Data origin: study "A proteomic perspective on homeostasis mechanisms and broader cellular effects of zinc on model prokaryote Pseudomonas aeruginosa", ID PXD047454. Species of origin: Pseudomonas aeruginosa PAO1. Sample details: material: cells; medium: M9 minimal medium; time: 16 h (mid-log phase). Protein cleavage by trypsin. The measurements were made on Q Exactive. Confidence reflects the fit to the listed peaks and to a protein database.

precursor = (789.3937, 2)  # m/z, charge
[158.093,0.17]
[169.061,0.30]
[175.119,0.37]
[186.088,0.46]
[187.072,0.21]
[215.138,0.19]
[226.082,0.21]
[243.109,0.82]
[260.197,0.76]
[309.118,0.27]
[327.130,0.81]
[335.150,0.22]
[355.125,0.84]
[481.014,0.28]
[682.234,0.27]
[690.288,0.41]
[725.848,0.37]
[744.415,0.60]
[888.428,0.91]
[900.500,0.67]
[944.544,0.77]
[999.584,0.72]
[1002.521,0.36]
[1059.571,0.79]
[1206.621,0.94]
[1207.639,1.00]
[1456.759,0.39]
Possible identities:
1) ANGEFDSLNQEILK - 99%
Formula: C68H108N18O25; Monoisotopic mass: 1576.7733 Da; Explained intensity: 38%; Bond coverage: 5 of 13; Taxon: Pseudomonas aeruginosa; Order not fixed by the main ion series: A1-N2, E4-F5, S7-I12, L13-K14
Marked peaks:
[158.093,0.17] a2
[169.061,0.30] b2-NH3
[175.119,0.37] ?
[186.088,0.46] b2
[187.072,0.21] internal-GE
[215.138,0.19] ?
[226.082,0.21] b3-NH3
[243.109,0.82] b3
[260.197,0.76] y2
[309.118,0.27] ?
[327.130,0.81] ?
[335.150,0.22] ?
[355.125,0.84] b4-NH3
[481.014,0.28] ?
[682.234,0.27] ?
[690.288,0.41] ?
[725.848,0.37] ?
[744.415,0.60] ?
[888.428,0.91] ?
[900.500,0.67] ?
[944.544,0.77] y8
[999.584,0.72] ?
[1002.521,0.36] ?
[1059.571,0.79] y9
[1206.621,0.94] ?
[1207.639,1.00] ?
[1456.759,0.39] ?